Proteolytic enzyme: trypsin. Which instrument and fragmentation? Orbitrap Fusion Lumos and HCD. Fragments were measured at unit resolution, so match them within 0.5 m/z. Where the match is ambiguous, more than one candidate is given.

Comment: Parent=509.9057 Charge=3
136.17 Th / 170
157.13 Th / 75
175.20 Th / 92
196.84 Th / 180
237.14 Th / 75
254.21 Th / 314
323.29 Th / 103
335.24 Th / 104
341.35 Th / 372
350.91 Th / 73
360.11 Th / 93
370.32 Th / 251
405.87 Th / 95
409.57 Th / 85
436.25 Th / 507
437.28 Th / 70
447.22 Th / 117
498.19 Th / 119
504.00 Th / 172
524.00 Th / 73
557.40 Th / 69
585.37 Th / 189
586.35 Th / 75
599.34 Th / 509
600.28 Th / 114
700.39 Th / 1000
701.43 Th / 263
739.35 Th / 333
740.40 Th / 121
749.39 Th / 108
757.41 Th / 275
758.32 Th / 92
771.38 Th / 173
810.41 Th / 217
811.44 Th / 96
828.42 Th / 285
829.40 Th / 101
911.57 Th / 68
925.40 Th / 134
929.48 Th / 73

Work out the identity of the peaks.
175.20 [y1], 335.24 [y2], 436.25 [y3], 599.34 [y4], 700.39 [y5], 757.41 [y6], 254.21 [b2], 341.35 [b3], 585.37 [b5], 771.38 [b7], 929.48 [b9], 157.13 [y1-H2O], 370.32 [y6-H2O(2+)], 925.40 [y8-H2O], 237.14 [b2-NH3], 323.29 [b3-H2O], 911.57 [b9-H2O], 557.40 [a5], 405.87 [b8-H2O(2+) or y7-H2O(2+)], 810.41 [b8-H2O or y7-H2O], 828.42 [y7 or b8], 504.00 [prec-H2O(3+)], 136.17 [Y immonium], 437.28 [y3+i], 586.35 [b5+i], 600.28 [y4+i], 701.43 [y5+i], 758.32 [y6+i]

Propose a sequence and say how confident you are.
RPSPFDAGTYTC[Carbamidomethyl]R (99%)